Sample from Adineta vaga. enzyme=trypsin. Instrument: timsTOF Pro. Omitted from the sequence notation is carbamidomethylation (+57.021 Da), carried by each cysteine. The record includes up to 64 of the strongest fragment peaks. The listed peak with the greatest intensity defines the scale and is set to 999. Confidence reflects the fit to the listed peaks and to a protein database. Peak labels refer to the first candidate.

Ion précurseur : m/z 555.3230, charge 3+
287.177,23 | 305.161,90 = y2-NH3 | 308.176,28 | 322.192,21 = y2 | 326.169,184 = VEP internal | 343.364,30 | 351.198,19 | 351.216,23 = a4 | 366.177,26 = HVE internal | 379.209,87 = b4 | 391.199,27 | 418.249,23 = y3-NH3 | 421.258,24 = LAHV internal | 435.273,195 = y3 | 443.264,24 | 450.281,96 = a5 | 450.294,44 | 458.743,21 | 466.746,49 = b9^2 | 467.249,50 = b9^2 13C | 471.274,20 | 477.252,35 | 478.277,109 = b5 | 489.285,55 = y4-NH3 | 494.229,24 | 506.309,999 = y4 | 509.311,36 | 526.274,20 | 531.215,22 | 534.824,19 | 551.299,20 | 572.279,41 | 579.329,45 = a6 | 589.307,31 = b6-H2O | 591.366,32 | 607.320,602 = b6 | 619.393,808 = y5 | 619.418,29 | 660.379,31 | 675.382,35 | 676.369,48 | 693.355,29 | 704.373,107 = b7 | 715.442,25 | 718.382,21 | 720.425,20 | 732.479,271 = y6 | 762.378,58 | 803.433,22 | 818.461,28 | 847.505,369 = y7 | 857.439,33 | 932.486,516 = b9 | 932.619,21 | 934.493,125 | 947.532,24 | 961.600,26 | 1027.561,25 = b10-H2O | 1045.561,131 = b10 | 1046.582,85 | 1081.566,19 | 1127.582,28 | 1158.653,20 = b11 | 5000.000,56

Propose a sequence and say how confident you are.
GLAHVEPLDIIALFR
Estimated probability: 0.99

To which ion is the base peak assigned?
m/z 506.309 is identified as y4, representing the last 4 residues (ALFR), charge 1+.

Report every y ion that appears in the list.
y2, y3, y4, y5, y6 and y7.

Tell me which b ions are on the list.
b4, b5, b6, b7, b9, b10 and b11.